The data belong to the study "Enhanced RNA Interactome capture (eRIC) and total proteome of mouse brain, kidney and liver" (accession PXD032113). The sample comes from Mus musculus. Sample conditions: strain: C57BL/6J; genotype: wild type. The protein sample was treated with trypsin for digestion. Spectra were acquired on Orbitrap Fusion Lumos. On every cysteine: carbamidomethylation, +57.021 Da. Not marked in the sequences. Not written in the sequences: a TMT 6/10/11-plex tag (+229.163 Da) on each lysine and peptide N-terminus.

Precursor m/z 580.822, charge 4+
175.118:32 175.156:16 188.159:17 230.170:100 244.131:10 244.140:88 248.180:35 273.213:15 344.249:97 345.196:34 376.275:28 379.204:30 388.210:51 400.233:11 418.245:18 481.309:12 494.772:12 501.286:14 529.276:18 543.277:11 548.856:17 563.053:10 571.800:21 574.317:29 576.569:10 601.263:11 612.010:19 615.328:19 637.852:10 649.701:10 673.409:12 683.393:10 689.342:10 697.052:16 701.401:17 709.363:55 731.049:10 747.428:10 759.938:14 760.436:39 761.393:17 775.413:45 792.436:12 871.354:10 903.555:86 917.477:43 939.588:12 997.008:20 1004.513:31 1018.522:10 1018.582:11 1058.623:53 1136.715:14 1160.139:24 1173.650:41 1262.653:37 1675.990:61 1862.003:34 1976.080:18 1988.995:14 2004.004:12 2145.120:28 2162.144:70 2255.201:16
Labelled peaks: [(175.118, "y1"), (903.555, "y6"), (1018.582, "y7"), (574.317, "y8(2+)"), (1262.653, "y9"), (689.342, "y10(2+)"), (1976.080, "y13"), (494.772, "y13(4+)"), (345.196, "b1"), (1058.623, "b5"), (1173.650, "b6"), (709.363, "b8(2+)"), (1862.003, "b10"), (697.052, "b12(3+)"), (501.286, "y7-NH3(2+)"), (576.569, "prec-NH3(4+)"), (673.409, "int(DSKI)"), (230.170, "whole tag")]
ID: DLKQDDEDSKINGR
How sure: 99%
Elemental formula: C89[13C]12H169N24[15N]3O34; Bond coverage: 9 of 13; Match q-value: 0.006; Protein: Pumilio homolog 2 (Pum2, Q80U58); Residues: 145-158; Species: Mus musculus; Precursor neutral mass: 2319.259 Da; Order not shown by the fragments: L2-Q4, S9-K10, I11-N12